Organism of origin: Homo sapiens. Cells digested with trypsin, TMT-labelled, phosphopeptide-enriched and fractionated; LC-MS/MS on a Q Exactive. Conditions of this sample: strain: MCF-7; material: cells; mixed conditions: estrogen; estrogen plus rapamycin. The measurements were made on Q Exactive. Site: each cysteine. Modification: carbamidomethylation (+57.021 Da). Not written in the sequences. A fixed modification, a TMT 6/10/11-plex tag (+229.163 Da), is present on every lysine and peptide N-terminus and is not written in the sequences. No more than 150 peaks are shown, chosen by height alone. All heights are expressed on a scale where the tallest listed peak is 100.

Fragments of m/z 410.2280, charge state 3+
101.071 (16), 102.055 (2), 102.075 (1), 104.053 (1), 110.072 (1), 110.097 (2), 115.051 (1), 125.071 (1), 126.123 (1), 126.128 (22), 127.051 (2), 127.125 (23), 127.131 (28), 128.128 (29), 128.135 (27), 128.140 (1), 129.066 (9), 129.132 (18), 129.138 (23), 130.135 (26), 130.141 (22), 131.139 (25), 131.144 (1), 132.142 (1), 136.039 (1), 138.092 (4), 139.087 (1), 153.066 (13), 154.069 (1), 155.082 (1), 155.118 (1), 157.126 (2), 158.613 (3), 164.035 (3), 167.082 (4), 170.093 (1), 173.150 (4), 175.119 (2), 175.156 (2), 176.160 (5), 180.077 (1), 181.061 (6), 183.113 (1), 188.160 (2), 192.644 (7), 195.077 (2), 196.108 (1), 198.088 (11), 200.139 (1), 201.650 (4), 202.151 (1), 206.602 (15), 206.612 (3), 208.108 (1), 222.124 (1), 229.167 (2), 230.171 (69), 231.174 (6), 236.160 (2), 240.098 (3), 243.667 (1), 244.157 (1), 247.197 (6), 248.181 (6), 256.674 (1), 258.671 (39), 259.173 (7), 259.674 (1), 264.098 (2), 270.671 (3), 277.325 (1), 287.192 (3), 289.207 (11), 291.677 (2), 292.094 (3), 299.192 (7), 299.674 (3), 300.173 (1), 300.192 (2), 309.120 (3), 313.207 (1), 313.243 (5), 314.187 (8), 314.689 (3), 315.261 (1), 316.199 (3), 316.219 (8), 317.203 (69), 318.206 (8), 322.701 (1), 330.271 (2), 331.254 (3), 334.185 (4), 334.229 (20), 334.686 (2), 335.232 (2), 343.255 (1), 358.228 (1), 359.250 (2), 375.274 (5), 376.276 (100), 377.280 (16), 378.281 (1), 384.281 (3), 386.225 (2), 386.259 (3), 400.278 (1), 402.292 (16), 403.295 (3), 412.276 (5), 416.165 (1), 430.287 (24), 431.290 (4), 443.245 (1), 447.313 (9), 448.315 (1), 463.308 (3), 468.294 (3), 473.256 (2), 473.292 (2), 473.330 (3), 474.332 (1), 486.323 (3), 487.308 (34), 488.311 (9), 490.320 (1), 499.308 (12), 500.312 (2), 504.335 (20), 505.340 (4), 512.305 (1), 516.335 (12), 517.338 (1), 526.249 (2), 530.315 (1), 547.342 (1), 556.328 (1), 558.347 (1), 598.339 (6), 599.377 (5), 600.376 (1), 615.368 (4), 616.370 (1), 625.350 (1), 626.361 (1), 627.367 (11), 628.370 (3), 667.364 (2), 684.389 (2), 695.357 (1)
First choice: DGHWGAK
Probability correct: 90%
Runners-up: none
Elemental formula: C50[13C]8H87N13[15N]2O14
Monoisotopic mass: 1227.6766 Da
Error: -11.7 ppm
Matched intensity: 59%
Order taken from the database: D1-W4
Fragment annotation: 110.072 Imm-H; 126.123 reporter ion; 126.128 reporter ion; 127.125 reporter ion; 127.131 reporter ion; 128.128 reporter ion; 128.135 reporter ion; 128.140 reporter ion; 129.132 reporter ion; 129.138 reporter ion; 130.135 reporter ion; 130.141 reporter ion; 131.139 reporter ion; 131.144 reporter ion; 132.142 reporter ion isotope; 230.171 tag ion; 231.174 tag ion isotope; 244.157 y3-NH3²⁺; 317.203 a1; 318.206 a1 isotope; 359.250 y1-NH3; 376.276 y1; 377.280 y1 isotope; 378.281 y1 2nd isotope; 430.287 y2-NH3; 431.290 y2-NH3 isotope; 447.313 y2; 448.315 y2 isotope; 486.323 y3-H2O; 487.308 y3-NH3; 488.311 y3-NH3 isotope; 504.335 y3; 505.340 y3 isotope